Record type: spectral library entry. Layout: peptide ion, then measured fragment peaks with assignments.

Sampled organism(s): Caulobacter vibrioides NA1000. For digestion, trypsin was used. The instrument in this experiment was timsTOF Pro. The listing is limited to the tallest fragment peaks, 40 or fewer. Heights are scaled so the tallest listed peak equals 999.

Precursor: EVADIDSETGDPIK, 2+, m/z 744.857
286.141 [107] (int. VAD)
300.144 [109]
301.159 [170]
351.167 [151]
357.253 [169] (y3)
358.257 [216]
397.171 [584] (b4-H2O)
409.205 [117]
410.215 [118]
415.182 [265] (b4)
427.233 [156]
427.253 [93]
431.177 [113] (int. DIDS)
432.206 [109]
440.204 [121]
472.279 [211] (y4)
482.263 [145]
490.179 [131]
500.273 [274]
528.233 [134]
529.294 [154] (y5)
571.175 [96]
586.276 [106] (y11-H2O^2+)
625.285 [135] (b6-H2O)
630.346 [170] (y6)
632.307 [102]
671.827 [120] (y13-NH3^2+)
727.801 [131]
759.394 [288] (y7)
792.839 [125]
846.427 [772] (y8)
850.428 [153]
880.429 [107]
943.371 [115]
961.449 [999] (y9)
962.431 [249]
1074.531 [424] (y10)
1189.575 [235] (y11)
1260.597 [369] (y12)
1489.690 [638]
Confidence: confident, 99%

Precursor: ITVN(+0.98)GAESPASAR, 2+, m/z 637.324
215.137 [33] (b2)
251.146 [22]
296.195 [52] (b3-H2O)
296.203 [50]
314.210 [23] (b3)
327.132 [30]
339.698 [24]
350.049 [30]
355.164 [28]
423.210 [28] (y9^2+)
427.135 [22]
429.229 [36] (b4)
444.214 [57]
456.175 [23]
464.222 [23]
472.204 [24] (y10-NH3^2+)
481.213 [25]
484.216 [21]
490.063 [22]
490.238 [29]
501.280 [140] (y5)
514.284 [26]
531.689 [21]
539.288 [46] (b6-H2O)
571.774 [38] (y12-H2O^2+)
572.276 [51] (y12-NH3^2+)
580.786 [63] (y12^2+)
588.312 [249] (y6)
589.300 [30]
615.226 [25]
630.986 [33]
717.351 [319] (y7)
788.390 [119] (y8)
845.412 [170] (y9)
914.429 [49]
942.440 [71] (y10-H2O)
943.410 [49] (y10-NH3)
960.438 [999] (y10)
1042.501 [26] (y11-NH3)
1059.508 [772] (y11)
Confidence: confident, 99%